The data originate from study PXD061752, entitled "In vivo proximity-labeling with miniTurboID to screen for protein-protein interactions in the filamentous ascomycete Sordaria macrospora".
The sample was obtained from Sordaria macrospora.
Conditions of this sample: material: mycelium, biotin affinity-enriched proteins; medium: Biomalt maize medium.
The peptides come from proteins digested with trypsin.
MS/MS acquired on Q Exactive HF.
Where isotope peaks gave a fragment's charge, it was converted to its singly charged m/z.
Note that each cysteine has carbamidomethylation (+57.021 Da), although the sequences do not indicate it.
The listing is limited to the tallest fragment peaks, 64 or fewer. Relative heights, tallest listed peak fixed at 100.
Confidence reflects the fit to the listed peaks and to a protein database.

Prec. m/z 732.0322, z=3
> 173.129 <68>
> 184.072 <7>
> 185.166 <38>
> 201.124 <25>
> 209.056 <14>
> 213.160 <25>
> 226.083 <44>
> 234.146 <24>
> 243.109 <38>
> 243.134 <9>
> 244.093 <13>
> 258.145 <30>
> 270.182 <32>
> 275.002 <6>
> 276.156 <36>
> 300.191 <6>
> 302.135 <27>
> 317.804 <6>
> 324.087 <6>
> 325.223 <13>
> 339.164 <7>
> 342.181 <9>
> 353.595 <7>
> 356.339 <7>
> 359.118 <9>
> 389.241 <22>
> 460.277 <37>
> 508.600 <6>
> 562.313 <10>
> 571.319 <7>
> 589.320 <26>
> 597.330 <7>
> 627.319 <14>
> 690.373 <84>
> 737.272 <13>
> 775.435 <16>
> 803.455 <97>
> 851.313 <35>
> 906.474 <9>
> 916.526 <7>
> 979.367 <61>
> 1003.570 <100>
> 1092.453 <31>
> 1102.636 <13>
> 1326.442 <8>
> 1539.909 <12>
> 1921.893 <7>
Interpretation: NQDENIDQLVSILTEALEK with a sodium ion in place of a proton (+21.982 Da) (unlocalised) 0.90
Precursor neutral mass: 2193.075 Da
Explained peaks:
> 173.129 <68> int(SI-CO)
> 184.072 <7> n/a
> 185.166 <38> int(LV-CO)
> 201.124 <25> int(SI)
> 209.056 <14> n/a
> 213.160 <25> int(LV)
> 226.083 <44> b2-NH3
> 234.146 <24> n/a
> 243.109 <38> b2
> 243.134 <9> int(LE)
> 244.093 <13> int(QD)
> 258.145 <30> y2-H2O
> 270.182 <32> n/a
> 275.002 <6> n/a
> 276.156 <36> y2
> 300.191 <6> int(LVS)
> 302.135 <27> int(TEA)
> 317.804 <6> n/a
> 324.087 <6> n/a
> 325.223 <13> n/a
> 339.164 <7> n/a
> 342.181 <9> n/a
> 353.595 <7> n/a
> 356.339 <7> n/a
> 359.118 <9> int(DEN)
> 389.241 <22> y3
> 460.277 <37> y4
> 508.600 <6> n/a
> 562.313 <10> n/a
> 571.319 <7> y5-H2O
> 589.320 <26> y5
> 597.330 <7> n/a
> 627.319 <14> n/a
> 690.373 <84> y6
> 737.272 <13> n/a
> 775.435 <16> n/a
> 803.455 <97> y7
> 851.313 <35> b7
> 906.474 <9> n/a
> 916.526 <7> y8
> 979.367 <61> b8
> 1003.570 <100> y9
> 1092.453 <31> b9
> 1102.636 <13> y10
> 1326.442 <8> n/a
> 1539.909 <12> n/a
> 1921.893 <7> n/a